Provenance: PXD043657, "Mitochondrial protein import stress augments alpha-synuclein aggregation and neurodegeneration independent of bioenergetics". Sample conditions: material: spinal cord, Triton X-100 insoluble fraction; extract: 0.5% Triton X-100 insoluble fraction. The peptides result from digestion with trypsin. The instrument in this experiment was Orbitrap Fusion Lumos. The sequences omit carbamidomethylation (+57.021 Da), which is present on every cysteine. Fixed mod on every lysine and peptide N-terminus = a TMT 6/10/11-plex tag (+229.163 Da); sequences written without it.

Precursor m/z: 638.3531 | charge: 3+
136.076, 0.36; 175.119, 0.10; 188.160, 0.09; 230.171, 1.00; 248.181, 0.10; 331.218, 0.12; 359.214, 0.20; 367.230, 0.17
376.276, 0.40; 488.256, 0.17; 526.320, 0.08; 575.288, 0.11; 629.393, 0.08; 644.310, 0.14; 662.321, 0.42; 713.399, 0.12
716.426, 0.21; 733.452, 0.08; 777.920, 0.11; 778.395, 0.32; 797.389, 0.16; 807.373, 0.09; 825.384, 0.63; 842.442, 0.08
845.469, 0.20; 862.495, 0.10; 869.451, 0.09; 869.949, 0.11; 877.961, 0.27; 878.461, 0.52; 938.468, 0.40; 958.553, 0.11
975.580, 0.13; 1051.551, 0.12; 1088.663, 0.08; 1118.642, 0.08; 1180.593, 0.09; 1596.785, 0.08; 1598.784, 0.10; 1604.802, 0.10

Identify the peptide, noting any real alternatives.
EESSYLLESNRK 99%

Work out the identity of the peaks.
136.08 imm(Y) | 230.17 whole tag | 331.22 a1 | 359.21 b1 | 367.23 y4++ | 376.28 y1 | 488.26 b2 | 575.29 b3 | 629.39 y3-NH3 | 644.31 b4-H2O | 662.32 b4 | 713.40 y10++ | 716.43 y4-NH3 | 733.45 y4 | 777.92 y11++ | 797.39 a5 | 807.37 b5-H2O | 825.38 b5 | 845.47 y5-NH3 | 862.50 y5 | 938.47 b6 | 958.55 y6-NH3 | 975.58 y6 | 1051.55 b7 | 1088.66 y7 | 1180.59 b8

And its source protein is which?
Protein RUFY3 (Rufy3, Q9D394), residues 318 to 329.

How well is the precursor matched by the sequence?
A theoretical m/z of 638.3509 puts the error at +3.5 ppm.

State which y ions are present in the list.
y1, y4, y5, y6, y7, y10 and y11.